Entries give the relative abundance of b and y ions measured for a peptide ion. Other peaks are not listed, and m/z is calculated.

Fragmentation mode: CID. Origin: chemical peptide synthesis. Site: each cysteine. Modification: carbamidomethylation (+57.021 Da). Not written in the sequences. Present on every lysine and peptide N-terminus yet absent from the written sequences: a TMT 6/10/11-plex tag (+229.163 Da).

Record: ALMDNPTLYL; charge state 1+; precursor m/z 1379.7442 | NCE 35
414.291	4	b2
545.332	8	b3
660.359	87	b4
774.402	53	b5
871.455	8	b6
972.502	37	b7
1079.544	1	y9
1085.586	93	b8
1248.650	100	b9

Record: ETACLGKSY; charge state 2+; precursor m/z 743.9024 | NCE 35
359.213	31	b1
460.260	21	b2
531.298	21	b3
609.849	100	b7^2+
626.371	10	y3
653.365	50	b8^2+
683.393	52	y4
691.328	31	b4
796.477	26	y5
804.412	23	b5
861.434	13	b6
956.507	40	y6
1027.544	29	y7
1128.592	48	y8

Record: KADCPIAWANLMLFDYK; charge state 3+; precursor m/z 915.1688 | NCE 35
376.276	20	y1
387.250	15	b3^2+
467.265	2	b4^2+
515.791	10	b5^2+
523.283	2	y6^2+
539.339	33	y2
572.333	13	b6^2+
579.825	1	y7^2+
587.428	2	b1
607.852	35	b7^2+
636.847	3	y8^2+
654.366	20	y3
658.465	2	b2
672.365	11	y9^2+
700.892	28	b8^2+
736.410	20	b9^2+
765.405	2	y10^2+
773.492	16	b3
793.432	76	b10^2+
800.923	4	y11^2+
801.434	46	y4
849.974	100	b11^2+
857.465	2	y12^2+
933.523	3	b4
972.036	50	b13^2+
986.007	2	y14^2+
1030.576	1	b5
1043.521	1	y15^2+
1045.559	60	y6
1103.084	23	b15^2+
1143.660	6	b6
1158.643	16	y7
1184.615	11	b16^2+
1214.697	8	b7
1272.686	13	y8
1343.723	7	y9
1400.776	3	b8
1471.813	3	b9
1529.802	5	y10
1600.839	3	y11
1971.007	2	y14

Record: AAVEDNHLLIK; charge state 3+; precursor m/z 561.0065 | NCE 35
376.276	23	y1
426.797	4	y5^2+
471.313	2	b3
483.746	100	b7^2+
489.360	40	y2
540.288	26	b8^2+
541.332	29	y7^2+
596.830	24	b9^2+
600.355	4	b4
602.444	64	y3
653.372	6	b10^2+
715.382	41	b5
829.425	20	b6
966.630	2	y6

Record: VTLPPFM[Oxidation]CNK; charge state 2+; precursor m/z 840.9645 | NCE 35
329.239	15	b1
430.286	30	b2
543.370	75	b3
569.783	20	y7^2+
1041.506	5	y6
1138.559	100	y7
1251.643	5	y8
1352.690	15	y9

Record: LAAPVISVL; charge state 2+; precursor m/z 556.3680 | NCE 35
681.450	67	b5
794.534	100	b6
881.566	67	b7

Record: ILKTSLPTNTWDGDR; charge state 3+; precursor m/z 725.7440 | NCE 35
343.254	5	b1
347.167	35	y3
407.302	7	b3^2+
456.338	3	b2
457.826	7	b4^2+
462.194	2	y4
501.342	32	b5^2+
531.236	4	y9^2+
557.884	64	b6^2+
587.778	1	y10^2+
606.410	2	b7^2+
631.294	1	y11^2+
648.274	5	y5
656.934	7	b8^2+
681.818	1	y12^2+
713.955	11	b9^2+
749.321	2	y6
764.479	9	b10^2+
813.596	2	b3
857.519	4	b11^2+
860.447	6	y13^2+
863.364	4	y7
915.032	100	b12^2+
916.989	20	y14^2+
943.543	1	b13^2+
964.412	5	y8
1001.057	24	b14^2+
1001.676	38	b5
1061.465	32	y9
1114.760	14	b6
1174.549	4	y10
1261.581	3	y11
1362.628	3	y12

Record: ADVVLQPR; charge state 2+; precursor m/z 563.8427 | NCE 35
175.119	3	y1
272.172	12	y2
301.207	12	b1
400.230	5	y3
416.234	100	b2
513.314	10	y4
515.303	24	b3
612.383	16	y5
614.371	49	b4
711.451	100	y6
727.455	35	b5
826.478	22	y7
855.514	62	b6
952.567	4	b7

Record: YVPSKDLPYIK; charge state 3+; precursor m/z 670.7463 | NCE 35
375.242	1	y4^2+
376.276	8	y1
393.234	12	b1
489.360	6	y2
492.302	14	b2
517.326	3	b5^2+
574.839	100	b6^2+
631.381	22	b7^2+
652.423	4	y3
679.908	2	b8^2+
711.442	1	y8^2+
749.476	30	y4
759.968	41	y9^2+
761.440	12	b9^2+
809.503	14	y10^2+
817.982	6	b10^2+
862.560	26	y5
977.587	2	y6
1148.672	2	b6
1261.756	2	b7

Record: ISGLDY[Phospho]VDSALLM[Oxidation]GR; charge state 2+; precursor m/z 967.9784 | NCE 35
343.254	14	b1
379.176	3	y3
430.286	12	b2
487.308	7	b3
489.258	3	y9^2+
492.260	5	y4
600.392	11	b4
605.344	4	y5
676.381	6	y6
715.419	65	b5
763.413	74	y7
878.440	18	y8
958.448	35	b6
977.508	3	y9
1057.517	11	b7
1172.544	100	b8
1220.538	32	y10
1259.576	3	b9
1330.613	5	b10
1335.565	8	y11
1443.697	15	b11
1448.649	4	y12
1505.671	9	y13
1556.781	10	b12
1592.703	18	y14
1703.816	3	b13
1760.838	3	b14